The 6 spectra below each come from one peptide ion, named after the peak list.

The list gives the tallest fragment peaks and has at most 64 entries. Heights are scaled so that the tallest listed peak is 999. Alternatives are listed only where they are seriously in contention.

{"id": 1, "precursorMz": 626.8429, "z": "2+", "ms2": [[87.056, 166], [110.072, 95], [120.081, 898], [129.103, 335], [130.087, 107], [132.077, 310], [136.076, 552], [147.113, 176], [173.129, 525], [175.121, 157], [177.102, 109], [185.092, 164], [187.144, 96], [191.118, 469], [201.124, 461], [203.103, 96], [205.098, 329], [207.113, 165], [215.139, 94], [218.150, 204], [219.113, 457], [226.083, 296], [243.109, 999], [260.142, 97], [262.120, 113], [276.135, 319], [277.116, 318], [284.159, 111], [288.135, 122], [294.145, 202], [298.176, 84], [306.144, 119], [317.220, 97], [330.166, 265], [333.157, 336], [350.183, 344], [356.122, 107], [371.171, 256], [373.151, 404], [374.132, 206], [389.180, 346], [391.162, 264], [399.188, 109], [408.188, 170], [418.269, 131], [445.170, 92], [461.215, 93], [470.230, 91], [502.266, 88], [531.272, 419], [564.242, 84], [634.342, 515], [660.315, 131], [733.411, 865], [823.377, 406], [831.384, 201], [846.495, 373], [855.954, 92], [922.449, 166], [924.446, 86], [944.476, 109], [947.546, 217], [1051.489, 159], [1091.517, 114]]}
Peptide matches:
* FGTTIVSETVAK (firm)
Ions assigned: 120.081 -> F immonium, 129.103 -> y1-18, 130.087 -> y1-17, 147.113 -> y1, 177.102 -> a2, 201.124 -> y2-17, 205.098 -> b2, 218.150 -> y2, 288.135 -> b3-18, 306.144 -> b3, 317.220 -> y3, 330.166 -> internal ETV, 389.180 -> b4-18, 418.269 -> y4, 502.266 -> b5-18, 634.342 -> y6, 733.411 -> y7, 846.495 -> y8, 947.546 -> y9

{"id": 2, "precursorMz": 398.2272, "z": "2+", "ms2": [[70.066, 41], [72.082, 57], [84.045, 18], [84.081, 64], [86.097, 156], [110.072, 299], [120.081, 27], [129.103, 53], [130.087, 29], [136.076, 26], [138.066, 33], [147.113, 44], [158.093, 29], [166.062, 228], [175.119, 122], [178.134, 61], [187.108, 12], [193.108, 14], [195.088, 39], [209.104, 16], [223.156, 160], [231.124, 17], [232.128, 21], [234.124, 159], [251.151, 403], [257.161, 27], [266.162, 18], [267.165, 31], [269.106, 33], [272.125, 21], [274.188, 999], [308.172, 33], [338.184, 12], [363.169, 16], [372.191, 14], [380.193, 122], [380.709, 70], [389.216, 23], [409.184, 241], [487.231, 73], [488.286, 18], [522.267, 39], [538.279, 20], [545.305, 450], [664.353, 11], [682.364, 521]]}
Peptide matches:
* LHGVDVR (firm)
Ions assigned: 72.082 -> V immonium, 86.097 -> L/I immonium, 110.072 -> H immonium, 158.093 -> y1-17, 175.119 -> y1, 195.088 -> internal HG, 223.156 -> a2, 251.151 -> b2, 257.161 -> y2-17, 272.125 -> internal GVD, 274.188 -> y2, 308.172 -> b3, 372.191 -> y3-17, 389.216 -> y3, 409.184 -> internal HGVD, 488.286 -> y4, 522.267 -> b5, 545.305 -> y5, 664.353 -> y6-18, 682.364 -> y6

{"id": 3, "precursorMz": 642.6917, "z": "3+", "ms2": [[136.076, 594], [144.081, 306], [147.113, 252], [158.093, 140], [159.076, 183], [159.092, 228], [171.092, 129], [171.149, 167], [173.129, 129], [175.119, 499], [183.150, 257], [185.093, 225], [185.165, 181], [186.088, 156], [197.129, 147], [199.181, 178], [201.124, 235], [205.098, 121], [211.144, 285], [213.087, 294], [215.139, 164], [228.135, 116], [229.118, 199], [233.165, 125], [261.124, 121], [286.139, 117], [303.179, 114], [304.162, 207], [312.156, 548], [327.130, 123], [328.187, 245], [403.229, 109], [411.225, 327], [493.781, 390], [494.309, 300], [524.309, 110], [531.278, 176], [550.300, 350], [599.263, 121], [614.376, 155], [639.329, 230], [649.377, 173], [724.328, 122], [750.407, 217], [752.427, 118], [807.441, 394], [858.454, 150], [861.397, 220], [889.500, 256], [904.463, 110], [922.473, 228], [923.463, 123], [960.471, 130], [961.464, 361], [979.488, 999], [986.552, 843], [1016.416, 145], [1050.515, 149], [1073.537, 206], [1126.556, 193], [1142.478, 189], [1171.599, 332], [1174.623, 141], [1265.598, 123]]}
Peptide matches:
* DPVVIDLSTPGSLEDLKK (good)
Ions assigned: 147.113 -> y1, 185.093 -> a2, 213.087 -> b2, 286.139 -> internal STP, 312.156 -> b3, 328.187 -> internal VID, 411.225 -> b4, 493.781 -> y9^2+, 524.309 -> b5, 752.427 -> b7, 889.500 -> y8, 986.552 -> y9, 1174.623 -> y11

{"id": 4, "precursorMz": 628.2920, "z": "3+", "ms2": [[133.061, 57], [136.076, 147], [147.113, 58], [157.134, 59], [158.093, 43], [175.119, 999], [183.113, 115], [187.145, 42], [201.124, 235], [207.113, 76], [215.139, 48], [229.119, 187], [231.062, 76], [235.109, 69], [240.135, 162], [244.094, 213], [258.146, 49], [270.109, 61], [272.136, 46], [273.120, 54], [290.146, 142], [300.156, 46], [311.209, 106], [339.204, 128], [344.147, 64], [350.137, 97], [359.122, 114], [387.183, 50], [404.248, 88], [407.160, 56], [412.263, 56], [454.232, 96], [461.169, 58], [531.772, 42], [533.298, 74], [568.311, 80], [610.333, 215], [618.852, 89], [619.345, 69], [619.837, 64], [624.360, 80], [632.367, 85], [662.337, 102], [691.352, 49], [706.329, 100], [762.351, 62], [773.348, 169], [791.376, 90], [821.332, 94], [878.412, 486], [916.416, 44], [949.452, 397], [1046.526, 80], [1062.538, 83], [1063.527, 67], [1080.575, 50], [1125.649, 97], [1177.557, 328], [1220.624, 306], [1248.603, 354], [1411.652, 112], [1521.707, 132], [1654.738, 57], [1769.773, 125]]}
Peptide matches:
* LDDQYADLASEEEKEK (firm)
Ions assigned: 136.076 -> Y immonium, 147.113 -> y1, 201.124 -> a2, 207.113 -> internal YA-28, 229.119 -> b2, 231.062 -> internal DD, 235.109 -> internal YA, 244.094 -> internal DQ, 258.146 -> y2-18, 300.156 -> internal ADL, 344.147 -> b3, 350.137 -> internal YAD, 359.122 -> internal DDQ, 387.183 -> y6-18^2+, 404.248 -> y3, 407.160 -> internal DQY, 531.772 -> y9^2+, 533.298 -> y4, 662.337 -> y5, 706.329 -> y12^2+, 791.376 -> y6, 821.332 -> b7, 878.412 -> y7, 916.416 -> b8-18, 949.452 -> y8, 1062.538 -> y9, 1177.557 -> y10, 1248.603 -> y11, 1411.652 -> y12, 1521.707 -> y13-18, 1654.738 -> y14, 1769.773 -> y15

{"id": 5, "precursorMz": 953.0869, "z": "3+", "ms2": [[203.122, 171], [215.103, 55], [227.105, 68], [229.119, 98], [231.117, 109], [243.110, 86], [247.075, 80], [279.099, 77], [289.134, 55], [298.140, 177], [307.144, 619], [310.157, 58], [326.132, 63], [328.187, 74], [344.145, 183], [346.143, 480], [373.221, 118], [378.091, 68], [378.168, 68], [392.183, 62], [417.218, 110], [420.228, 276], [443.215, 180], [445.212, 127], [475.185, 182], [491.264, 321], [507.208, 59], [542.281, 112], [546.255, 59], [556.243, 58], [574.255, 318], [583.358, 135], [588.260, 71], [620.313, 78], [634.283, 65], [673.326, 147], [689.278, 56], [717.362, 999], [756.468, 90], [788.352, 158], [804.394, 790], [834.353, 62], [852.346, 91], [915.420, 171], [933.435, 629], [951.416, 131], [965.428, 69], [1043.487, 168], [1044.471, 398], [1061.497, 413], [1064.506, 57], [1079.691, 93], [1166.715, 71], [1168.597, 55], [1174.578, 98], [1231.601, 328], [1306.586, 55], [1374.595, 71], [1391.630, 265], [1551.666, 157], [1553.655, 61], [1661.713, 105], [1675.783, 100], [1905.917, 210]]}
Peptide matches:
* VMDVEVDYLNQC[Carbamidomethyl]C[Carbamidomethyl]GLQESPEALC[Carbamidomethyl]K (firm)
Ions assigned: 203.122 -> a2, 215.103 -> internal DV, 227.105 -> internal PE, 229.119 -> internal VE, 231.117 -> b2, 243.110 -> internal NQ, 247.075 -> internal MD, 279.099 -> internal DY, 289.134 -> y2-18, 298.140 -> internal PEA, 307.144 -> y2, 328.187 -> internal VEV, 344.145 -> internal DVE, 346.143 -> b3, 378.091 -> internal C[Carbamidomethyl]C[Carbamidomethyl]G, 378.168 -> internal VDY, 392.183 -> internal DYL, 417.218 -> a4, 420.228 -> y3, 443.215 -> internal DVEV, 445.212 -> b4, 475.185 -> internal MDVE, 491.264 -> y4, 507.208 -> internal EVDY, 556.243 -> b5-18, 574.255 -> b5, 620.313 -> y5, 673.326 -> b6, 717.362 -> y6, 788.352 -> b7, 804.394 -> y7, 915.420 -> y8-18, 933.435 -> y8, 951.416 -> b8, 1043.487 -> y9-18, 1044.471 -> y9-17, 1061.497 -> y9, 1064.506 -> b9, 1174.578 -> y10, 1231.601 -> y11, 1374.595 -> y12-17, 1391.630 -> y12, 1551.666 -> y13, 1661.713 -> y14-18

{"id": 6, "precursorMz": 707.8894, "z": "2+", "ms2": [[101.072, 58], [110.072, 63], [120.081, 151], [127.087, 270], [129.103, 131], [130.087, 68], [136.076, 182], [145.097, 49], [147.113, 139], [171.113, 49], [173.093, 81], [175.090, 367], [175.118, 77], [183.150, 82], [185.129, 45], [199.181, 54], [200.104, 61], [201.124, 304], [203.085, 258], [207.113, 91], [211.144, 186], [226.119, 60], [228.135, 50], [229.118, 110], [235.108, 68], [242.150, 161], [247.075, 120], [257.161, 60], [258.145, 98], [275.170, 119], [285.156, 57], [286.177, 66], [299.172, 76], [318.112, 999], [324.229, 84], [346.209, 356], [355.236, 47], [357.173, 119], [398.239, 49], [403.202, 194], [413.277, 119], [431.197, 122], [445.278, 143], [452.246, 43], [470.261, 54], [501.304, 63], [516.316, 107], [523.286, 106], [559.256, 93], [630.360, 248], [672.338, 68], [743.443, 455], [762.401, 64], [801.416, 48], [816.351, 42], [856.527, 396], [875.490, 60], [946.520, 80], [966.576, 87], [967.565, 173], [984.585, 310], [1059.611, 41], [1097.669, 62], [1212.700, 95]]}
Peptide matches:
* AMDIQILNAVAQK (firm)
Ions assigned: 101.072 -> Q immonium, 129.103 -> y1-18, 130.087 -> y1-17, 147.113 -> y1, 171.113 -> internal AV, 175.090 -> a2, 200.104 -> internal AQ, 201.124 -> internal DI-28, 203.085 -> b2, 228.135 -> internal LN, 229.118 -> internal DI, 242.150 -> internal IQ, 247.075 -> internal MD, 257.161 -> y2-18, 258.145 -> y2-17, 275.170 -> y2, 285.156 -> internal NAV, 299.172 -> internal LNA, 318.112 -> b3, 346.209 -> y3, 355.236 -> internal IQI, 398.239 -> internal LNAV, 403.202 -> a4, 431.197 -> b4, 445.278 -> y4, 470.261 -> internal DIQI, 516.316 -> y5, 559.256 -> b5, 630.360 -> y6, 672.338 -> b6, 743.443 -> y7, 856.527 -> y8, 967.565 -> y9-17, 984.585 -> y9, 1097.669 -> y10, 1212.700 -> y11

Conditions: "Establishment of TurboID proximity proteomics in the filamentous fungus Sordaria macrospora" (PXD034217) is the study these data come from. The sample was obtained from Sordaria macrospora. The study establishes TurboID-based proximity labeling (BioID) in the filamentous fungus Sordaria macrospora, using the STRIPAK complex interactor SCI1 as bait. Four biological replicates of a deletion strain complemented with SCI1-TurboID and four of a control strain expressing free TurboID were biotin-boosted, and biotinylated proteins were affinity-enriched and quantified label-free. The digestion used trypsin. Acquisition was done on Q Exactive HF. Fragment peaks have been charge-reduced to 1+ wherever their charge could be determined.